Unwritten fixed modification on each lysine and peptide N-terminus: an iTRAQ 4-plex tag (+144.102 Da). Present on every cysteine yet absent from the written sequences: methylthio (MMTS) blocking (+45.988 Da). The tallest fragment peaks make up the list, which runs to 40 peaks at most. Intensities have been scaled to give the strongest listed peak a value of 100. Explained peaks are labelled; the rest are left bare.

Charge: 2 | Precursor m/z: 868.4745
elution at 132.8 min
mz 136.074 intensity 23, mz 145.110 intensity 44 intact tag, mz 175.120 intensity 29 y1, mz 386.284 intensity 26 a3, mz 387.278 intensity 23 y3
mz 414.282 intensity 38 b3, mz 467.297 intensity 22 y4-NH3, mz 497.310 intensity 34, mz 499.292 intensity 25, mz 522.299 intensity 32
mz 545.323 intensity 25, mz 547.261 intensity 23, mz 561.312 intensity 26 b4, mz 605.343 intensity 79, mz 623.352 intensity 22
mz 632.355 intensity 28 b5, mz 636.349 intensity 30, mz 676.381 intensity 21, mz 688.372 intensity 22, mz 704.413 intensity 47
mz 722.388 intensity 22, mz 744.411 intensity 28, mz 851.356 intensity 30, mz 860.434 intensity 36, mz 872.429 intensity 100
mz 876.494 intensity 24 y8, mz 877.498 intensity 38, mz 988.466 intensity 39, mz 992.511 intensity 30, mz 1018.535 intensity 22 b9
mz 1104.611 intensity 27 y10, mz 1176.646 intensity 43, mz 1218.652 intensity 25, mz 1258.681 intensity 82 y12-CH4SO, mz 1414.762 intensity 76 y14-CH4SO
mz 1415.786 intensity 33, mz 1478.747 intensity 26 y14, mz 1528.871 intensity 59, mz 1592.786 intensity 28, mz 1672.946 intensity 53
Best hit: IGVM[+15.9949]ALDASFSPVLR 0.99
Mods: oxidation on M4
Molecular formula: C75[13C]3H130N19[15N]O22S
Calculated monoisotopic mass: 1734.9460 Da
Explained intensity: 34%
Cleavages seen: 8 of 14
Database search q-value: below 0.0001

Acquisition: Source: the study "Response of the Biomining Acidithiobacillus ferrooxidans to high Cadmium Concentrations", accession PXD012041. Organism(s): Acidithiobacillus ferrooxidans ATCC 53993. The study asks how the biomining acidophile Acidithiobacillus ferrooxidans ATCC 53993 copes with high cadmium concentrations. Cells grown without cadmium, cells adapted to 100 mM CdSO4 and cells given a 60 min shock in 75 mM CdSO4 were compared by iTRAQ 4-plex quantitative proteomics. The three labelled samples were pooled into one mix, which was injected three times as technical replicates. Recorded for this sample: strain: ATCC 53993; material: cells; itraq mix: control (114), adapted to 100 mM CdSO4 (115), 60 min shock in 75 mM CdSO4 (116). The proteins underwent trypsin digestion. The spectra were recorded on TripleTOF 5600.